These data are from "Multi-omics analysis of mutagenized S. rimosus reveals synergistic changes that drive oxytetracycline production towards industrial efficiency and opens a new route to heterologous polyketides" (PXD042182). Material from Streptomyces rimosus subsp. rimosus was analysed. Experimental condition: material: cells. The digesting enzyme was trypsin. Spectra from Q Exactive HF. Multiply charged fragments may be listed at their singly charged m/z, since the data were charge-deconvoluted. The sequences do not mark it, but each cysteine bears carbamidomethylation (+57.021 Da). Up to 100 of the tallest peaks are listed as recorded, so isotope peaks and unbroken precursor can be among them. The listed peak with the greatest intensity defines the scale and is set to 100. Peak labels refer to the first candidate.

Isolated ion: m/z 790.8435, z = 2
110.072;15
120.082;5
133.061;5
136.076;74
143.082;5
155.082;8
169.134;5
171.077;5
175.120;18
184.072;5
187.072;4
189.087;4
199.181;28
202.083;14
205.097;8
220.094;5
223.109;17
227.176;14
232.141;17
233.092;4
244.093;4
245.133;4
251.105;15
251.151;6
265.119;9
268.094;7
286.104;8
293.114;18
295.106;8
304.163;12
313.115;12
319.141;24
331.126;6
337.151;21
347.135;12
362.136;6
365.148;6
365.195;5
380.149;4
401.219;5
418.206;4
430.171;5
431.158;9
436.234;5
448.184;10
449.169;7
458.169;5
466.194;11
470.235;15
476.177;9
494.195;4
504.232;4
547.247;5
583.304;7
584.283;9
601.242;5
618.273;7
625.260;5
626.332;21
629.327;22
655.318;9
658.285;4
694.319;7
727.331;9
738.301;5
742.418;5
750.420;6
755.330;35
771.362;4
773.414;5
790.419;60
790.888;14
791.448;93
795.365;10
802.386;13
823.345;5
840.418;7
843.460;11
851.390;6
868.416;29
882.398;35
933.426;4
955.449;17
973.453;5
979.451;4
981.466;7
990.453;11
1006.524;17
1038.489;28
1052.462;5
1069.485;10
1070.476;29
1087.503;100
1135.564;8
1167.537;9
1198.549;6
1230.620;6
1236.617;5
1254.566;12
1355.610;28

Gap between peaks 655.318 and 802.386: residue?
A residue mass of 147.068, that of phenylalanine (F), matches the observed gap of 147.068.

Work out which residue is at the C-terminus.
Asparagine [N].

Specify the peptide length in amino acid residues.
The peptide is 15 residues long.

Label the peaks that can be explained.
133.061 -> y1 | 220.094 -> y2 | 470.235 -> y4 | 584.283 -> y5 | 655.318 -> y6 | 802.386 -> y7 | 933.426 -> y8 | 990.453 -> y9 | 1087.503 -> y10 | 202.083 -> b3 | 365.148 -> b4 | 494.195 -> b5 | 1069.485 -> y10-H2O | 1070.476 -> y10-NH3 | 1198.549 -> y11-H2O | 184.072 -> b3-H2O | 347.135 -> b4-H2O | 476.177 -> b5-H2O | 337.151 -> a4 | 466.194 -> a5 | 362.136 -> internal SYE-H2O | 365.195 -> internal NHL | 380.149 -> internal SYE | 436.234 -> internal ANHL | 504.232 -> internal PGMFA | 618.273 -> internal PGMFAN | 110.072 -> Imm-H | 120.082 -> Imm-F | 136.076 -> Imm-Y

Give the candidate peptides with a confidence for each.
GGSYEPGMFANHLSN (prob. 99%)

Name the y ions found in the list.
y1, y2, y4, y5, y6, y7, y8, y9 and y10.

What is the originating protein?
Alkyl hydroperoxide reductase AhpD (ahpD1, A0ABY3YU00), residues 148 to 162.

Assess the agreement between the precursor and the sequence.
m/z calculated: 790.8435. Resulting error: -0.1 ppm.

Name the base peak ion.
The ion at m/z 1087.503 is y10, corresponding to the last 10 residues (PGMFANHLSN), charge 1+.